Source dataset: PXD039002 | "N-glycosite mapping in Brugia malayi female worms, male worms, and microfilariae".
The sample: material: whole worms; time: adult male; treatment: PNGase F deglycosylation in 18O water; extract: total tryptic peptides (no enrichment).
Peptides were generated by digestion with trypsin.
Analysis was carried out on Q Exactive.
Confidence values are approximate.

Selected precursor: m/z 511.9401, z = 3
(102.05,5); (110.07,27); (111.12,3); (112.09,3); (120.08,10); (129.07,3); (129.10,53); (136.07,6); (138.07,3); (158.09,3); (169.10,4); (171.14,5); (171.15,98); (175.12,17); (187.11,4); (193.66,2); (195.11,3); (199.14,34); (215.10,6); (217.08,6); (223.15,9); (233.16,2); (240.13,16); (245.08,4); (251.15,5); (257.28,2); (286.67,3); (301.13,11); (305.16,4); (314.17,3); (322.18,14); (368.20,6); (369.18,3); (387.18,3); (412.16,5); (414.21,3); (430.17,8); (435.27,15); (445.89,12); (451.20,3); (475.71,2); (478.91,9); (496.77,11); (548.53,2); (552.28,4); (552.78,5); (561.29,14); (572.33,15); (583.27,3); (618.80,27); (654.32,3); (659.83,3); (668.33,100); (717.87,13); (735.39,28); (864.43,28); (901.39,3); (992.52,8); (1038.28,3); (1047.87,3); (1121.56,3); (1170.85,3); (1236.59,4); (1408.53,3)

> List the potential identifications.
VVVDEKEYHIFR, probability 99%

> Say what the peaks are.
y1 at 175.12, y2 at 322.18, y3 at 435.27, y4 at 572.33, y4 2+ at 286.67, y5 at 735.39, y5 2+ at 368.20, y6 at 864.43, y7 at 992.52, y7 2+ at 496.77, y8 at 1121.56, y8 2+ at 561.29, y9 at 1236.59, y9 2+ at 618.80, y10 2+ at 668.33, y10 3+ at 445.89, y11 2+ at 717.87, y11 3+ at 478.91, b2 at 199.14, y1-NH3 at 158.09, y2-NH3 at 305.16, y8-H2O 2+ at 552.28, a2 at 171.15, int(VD-CO) at 187.11, int(VD) at 215.10, int(DE-CO) at 217.08, int(HI-CO) at 223.15, int(DE) at 245.08, int(HI) at 251.15, int(YH) at 301.13, int(VVD) at 314.17, int(EKE-H2O) at 369.18, int(EKE) at 387.18, int(EYH-H2O) at 412.16, int(YHI) at 414.21, int(EYH) at 430.17, immonium E at 102.05, immonium H at 110.07, immonium R-NH3 at 112.09, immonium F at 120.08, immonium Y at 136.07